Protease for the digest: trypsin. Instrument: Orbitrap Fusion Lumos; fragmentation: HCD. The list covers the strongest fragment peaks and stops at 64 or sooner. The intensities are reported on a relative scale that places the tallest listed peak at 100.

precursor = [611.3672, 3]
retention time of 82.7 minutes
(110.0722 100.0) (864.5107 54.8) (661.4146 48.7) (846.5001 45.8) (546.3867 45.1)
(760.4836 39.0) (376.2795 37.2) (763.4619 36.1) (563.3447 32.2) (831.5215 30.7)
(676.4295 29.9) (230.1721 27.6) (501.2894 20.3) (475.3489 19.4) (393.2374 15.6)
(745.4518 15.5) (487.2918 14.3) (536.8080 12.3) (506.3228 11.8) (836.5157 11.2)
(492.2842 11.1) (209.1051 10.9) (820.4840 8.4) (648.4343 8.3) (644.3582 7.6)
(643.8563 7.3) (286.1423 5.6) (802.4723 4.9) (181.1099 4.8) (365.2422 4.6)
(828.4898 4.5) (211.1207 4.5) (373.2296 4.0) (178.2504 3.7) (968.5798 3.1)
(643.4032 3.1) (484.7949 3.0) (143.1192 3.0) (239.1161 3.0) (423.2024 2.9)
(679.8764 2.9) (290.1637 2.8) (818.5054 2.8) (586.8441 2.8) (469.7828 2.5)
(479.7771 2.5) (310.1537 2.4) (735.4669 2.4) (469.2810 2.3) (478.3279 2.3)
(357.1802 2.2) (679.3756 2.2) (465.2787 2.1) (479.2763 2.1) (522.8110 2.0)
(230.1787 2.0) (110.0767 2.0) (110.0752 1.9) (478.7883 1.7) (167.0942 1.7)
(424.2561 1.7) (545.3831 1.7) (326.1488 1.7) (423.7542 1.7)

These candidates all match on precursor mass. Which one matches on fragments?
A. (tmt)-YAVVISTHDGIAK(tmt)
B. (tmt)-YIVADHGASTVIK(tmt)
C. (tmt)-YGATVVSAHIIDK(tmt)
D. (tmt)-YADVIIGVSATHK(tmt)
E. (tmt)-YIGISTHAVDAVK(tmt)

E, (tmt)-YIGISTHAVDAVK(tmt). In terms of matched b and y ions, the counts are 3 for A, 4 for B, 3 for C, 2 for D and 18 for E.

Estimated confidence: 0.99
Explained peaks:
110.0722 → immonium H
864.5107 → b6
661.4146 → y4
846.5001 → b6-H2O
546.3867 → y3
760.4836 → y5
376.2795 → y1
763.4619 → b5
563.3447 → b3
831.5215 → y6
676.4295 → b4
230.1721 → tag ion
501.2894 → b7²⁺
475.3489 → y2
393.2374 → b1
745.4518 → b5-H2O
536.8080 → b8²⁺
506.3228 → b2
836.5157 → a6
492.2842 → b7-H2O²⁺
209.1051 → int(HA)
648.4343 → a4
644.3582 → b10²⁺ 13C
643.8563 → b10²⁺
286.1423 → int(AVD)
181.1099 → int(HA-CO)
365.2422 → a1
211.1207 → int(TH-CO)
968.5798 → y7
643.4032 → y4-H2O
484.7949 → y7²⁺
239.1161 → int(TH)
423.2024 → int(HAVD)
679.8764 → b11²⁺ 13C
310.1537 → int(THA)
735.4669 → a5
478.3279 → a2
357.1802 → int(AVDA)
679.3756 → b11²⁺
326.1488 → int(STH)